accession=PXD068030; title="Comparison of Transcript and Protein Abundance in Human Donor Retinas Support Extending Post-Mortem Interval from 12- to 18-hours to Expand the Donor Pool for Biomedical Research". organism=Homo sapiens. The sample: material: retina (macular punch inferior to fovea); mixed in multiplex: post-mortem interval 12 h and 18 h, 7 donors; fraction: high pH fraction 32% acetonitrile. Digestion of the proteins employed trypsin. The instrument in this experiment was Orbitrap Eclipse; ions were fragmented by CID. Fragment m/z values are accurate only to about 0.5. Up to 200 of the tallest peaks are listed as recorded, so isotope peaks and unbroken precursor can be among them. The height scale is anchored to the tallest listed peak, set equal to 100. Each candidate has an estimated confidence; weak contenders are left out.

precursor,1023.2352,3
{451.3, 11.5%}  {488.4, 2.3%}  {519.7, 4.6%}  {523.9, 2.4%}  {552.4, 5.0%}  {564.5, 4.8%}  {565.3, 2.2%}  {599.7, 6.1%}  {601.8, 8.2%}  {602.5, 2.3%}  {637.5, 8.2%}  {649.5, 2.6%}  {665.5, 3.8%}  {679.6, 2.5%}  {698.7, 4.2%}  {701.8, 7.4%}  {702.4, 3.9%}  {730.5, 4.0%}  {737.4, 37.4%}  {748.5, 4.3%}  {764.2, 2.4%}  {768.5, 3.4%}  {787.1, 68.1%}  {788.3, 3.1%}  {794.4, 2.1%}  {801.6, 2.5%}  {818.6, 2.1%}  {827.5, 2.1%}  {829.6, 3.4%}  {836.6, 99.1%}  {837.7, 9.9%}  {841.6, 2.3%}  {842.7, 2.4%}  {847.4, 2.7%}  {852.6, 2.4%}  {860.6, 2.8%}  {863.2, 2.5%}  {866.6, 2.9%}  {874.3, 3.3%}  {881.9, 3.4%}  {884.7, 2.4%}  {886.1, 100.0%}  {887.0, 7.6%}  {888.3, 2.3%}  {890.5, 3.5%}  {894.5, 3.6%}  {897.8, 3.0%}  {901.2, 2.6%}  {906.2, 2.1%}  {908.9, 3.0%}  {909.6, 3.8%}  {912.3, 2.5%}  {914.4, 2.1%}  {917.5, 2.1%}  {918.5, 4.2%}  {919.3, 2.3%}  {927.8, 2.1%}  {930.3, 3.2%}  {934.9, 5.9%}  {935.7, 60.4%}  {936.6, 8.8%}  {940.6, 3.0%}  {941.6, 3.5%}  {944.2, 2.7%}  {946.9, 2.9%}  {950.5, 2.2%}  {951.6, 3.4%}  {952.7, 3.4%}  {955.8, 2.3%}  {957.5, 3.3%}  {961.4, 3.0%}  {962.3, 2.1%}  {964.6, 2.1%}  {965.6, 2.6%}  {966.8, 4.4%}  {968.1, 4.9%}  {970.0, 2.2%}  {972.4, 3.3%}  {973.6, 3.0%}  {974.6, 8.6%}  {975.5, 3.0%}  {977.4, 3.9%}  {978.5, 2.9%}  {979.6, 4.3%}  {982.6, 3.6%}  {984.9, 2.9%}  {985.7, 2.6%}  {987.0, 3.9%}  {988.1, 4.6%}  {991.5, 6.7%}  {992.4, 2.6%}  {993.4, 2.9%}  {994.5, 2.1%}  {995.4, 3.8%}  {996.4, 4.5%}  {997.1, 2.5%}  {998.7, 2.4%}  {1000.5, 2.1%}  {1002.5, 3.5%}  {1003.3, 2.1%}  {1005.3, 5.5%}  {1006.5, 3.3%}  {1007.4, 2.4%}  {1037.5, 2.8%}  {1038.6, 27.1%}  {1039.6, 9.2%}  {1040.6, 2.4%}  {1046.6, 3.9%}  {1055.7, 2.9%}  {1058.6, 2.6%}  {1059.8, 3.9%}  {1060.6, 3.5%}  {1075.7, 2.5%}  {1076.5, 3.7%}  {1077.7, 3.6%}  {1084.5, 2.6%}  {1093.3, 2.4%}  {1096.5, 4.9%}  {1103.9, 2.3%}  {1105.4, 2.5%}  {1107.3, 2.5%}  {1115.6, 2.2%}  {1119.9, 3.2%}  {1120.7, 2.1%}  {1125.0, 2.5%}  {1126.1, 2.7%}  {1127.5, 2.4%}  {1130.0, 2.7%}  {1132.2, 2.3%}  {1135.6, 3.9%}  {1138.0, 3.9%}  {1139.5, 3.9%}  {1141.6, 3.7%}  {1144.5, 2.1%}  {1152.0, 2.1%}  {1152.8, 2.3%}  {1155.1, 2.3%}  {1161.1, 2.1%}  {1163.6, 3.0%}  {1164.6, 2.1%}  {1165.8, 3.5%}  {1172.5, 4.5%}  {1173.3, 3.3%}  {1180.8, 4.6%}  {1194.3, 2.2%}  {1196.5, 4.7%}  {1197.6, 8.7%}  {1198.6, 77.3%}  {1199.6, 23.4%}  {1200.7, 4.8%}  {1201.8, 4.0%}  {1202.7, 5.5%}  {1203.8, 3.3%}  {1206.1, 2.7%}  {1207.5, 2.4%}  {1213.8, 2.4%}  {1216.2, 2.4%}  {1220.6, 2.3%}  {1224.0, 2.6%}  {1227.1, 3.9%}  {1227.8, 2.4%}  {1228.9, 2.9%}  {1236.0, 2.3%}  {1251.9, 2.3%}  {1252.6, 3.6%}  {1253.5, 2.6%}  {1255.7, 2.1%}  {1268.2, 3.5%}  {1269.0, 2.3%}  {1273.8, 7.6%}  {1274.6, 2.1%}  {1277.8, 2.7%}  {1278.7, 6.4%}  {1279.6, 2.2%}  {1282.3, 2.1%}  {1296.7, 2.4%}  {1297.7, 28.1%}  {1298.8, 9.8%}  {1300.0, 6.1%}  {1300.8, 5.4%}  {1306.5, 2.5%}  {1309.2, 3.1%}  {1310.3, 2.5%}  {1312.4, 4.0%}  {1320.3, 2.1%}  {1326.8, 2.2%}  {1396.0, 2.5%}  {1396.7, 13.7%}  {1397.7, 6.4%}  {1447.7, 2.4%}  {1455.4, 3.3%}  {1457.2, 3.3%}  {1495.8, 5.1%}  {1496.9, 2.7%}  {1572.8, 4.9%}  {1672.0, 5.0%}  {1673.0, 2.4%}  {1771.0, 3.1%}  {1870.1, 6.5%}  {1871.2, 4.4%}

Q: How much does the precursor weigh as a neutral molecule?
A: That works out to 3066.684 Da: (m/z − 1.00728) × 3.

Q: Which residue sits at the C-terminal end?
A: Lysine, K.

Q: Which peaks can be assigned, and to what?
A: 451.3: y1 +K[TMTpro]; 564.5: y2 +I; 665.5: y3 +T; 941.6: y5 +M[Oxidation]E; 1038.6: y6 +P; 1198.6: y7 +C[Carbamidomethyl]; 1297.7: y8 +V; 1396.7: y9 +V; 1495.8: y10 +V; 748.5: b4; 918.5: b6 +GL; 1202.7: b10; 601.8: b10++; 1273.8: b11 +A; 637.5: b11++; 737.4: b13++ +EA; 1572.8: b14 +V; 787.1: b14++; 1672.0: b15 +V; 836.6: b15++; 1771.0: b16 +V; 886.1: b16++; 1870.1: b17 +V; 935.7: b17++; 565.3: y2 13C; 919.3: b6 13C; 1039.6: y6 13C; 1199.6: y7 13C; 1203.8: b10 13C; 1274.6: b11 13C; 1298.8: y8 13C; 1397.7: y9 13C; 1496.9: y10 13C; 1673.0: b15 13C; 1871.2: b17 13C

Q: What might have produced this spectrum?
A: [TMTpro]-GLLC[Carbamidomethyl]GLGAGVAEAVVVVC[Carbamidomethyl]PM[Oxidation]ETIK[TMTpro] - almost certain

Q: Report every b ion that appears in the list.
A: b4, b6, b10, b11, b13, b14, b15, b16 and b17.